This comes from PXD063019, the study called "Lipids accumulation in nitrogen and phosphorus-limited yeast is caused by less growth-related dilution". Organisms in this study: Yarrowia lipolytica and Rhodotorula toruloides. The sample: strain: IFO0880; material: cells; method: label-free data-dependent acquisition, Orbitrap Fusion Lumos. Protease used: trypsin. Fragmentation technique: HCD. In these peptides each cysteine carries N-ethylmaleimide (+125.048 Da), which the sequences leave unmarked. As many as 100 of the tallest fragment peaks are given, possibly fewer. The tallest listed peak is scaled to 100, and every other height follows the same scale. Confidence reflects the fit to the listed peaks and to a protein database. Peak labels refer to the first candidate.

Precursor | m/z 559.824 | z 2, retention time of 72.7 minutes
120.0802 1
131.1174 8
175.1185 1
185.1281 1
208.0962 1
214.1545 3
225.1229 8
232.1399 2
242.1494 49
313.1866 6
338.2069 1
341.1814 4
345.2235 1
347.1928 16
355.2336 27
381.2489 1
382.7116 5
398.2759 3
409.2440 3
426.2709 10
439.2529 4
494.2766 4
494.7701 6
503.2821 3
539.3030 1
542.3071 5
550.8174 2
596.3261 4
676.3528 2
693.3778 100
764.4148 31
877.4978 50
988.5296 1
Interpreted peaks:
175.1185  y1 +R
232.1399  y2 +G
345.2235  y3 +L
539.3030  y5 +GH
596.3261  y6 +G
693.3778  y7 +P
347.1928  y7++
764.4148  y8 +A
382.7116  y8++
877.4978  y9 +L
439.2529  y9++
503.2821  y10++ +Q
242.1494  b2 +LQ
355.2336  b3 +L
426.2709  b4 +A
676.3528  y7-NH3
988.5296  y10-NH3
494.7701  y10-NH3++
225.1229  b2-NH3
338.2069  b3-NH3
409.2440  b4-NH3
214.1545  a2
398.2759  a4
550.8174  precursor-H2O++
185.1281  int LA
313.1866  int QLA
Candidate peptides:
- LQLAPGGHLGR [99%]
Modified residues: none | Observed mass: 1117.633 Da | Termini: one end was not made by the enzyme